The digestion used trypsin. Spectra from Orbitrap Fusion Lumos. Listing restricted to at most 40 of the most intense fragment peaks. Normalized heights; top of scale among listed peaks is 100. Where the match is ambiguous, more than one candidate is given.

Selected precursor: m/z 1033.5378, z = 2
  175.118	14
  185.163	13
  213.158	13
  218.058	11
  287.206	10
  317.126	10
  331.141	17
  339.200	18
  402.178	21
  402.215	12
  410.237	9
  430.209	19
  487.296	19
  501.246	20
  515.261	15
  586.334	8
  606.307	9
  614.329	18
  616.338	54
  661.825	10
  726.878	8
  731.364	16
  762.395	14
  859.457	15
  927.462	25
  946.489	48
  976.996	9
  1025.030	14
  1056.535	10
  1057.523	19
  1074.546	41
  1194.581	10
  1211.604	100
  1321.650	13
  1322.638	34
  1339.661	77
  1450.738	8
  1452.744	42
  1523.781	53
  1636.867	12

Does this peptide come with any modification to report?
Yes. Modification list: carbamidomethylation on C4.

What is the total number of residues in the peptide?
The peptide has 18 residues.

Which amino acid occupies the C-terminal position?
Arginine, written R.

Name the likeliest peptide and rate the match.
IVGC[Carbamidomethyl]IAIQHQSKDEAQLR
Reliability: 99%
Lower-ranked matches: none in contention

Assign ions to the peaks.
- 175.118: y1
- 185.163: a2
- 213.158: b2
- 218.058: int. GC[Carbamidomethyl]
- 317.126: int. VGC[Carbamidomethyl]
- 331.141: int. GC[Carbamidomethyl]I
- 402.178: int. GC[Carbamidomethyl]IA
- 402.215: a4
- 430.209: b4
- 487.296: y4
- 586.334: a6
- 606.307: y10^2
- 614.329: b6
- 616.338: y5
- 661.825: y11-NH3^2
- 726.878: y12^2
- 731.364: y6
- 762.395: y13^2
- 859.457: y7
- 927.462: y16^2
- 946.489: y8
- 976.996: y17^2
- 1025.030: prec-NH3^2
- 1056.535: y9-H2O
- 1057.523: y9-NH3
- 1074.546: y9
- 1194.581: y10-NH3
- 1211.604: y10
- 1321.650: y11-H2O
- 1322.638: y11-NH3
- 1339.661: y11
- 1450.738: b13
- 1452.744: y12
- 1523.781: y13
- 1636.867: y14

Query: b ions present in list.
b2, b4, b6 and b13.

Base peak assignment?
For m/z 1211.604, the assignment is y10: the last 10 residues (HQSKDEAQLR), charge 1+.

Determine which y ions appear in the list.
y1, y4, y5, y6, y7, y8, y9, y10, y11, y12, y13, y14, y16 and y17.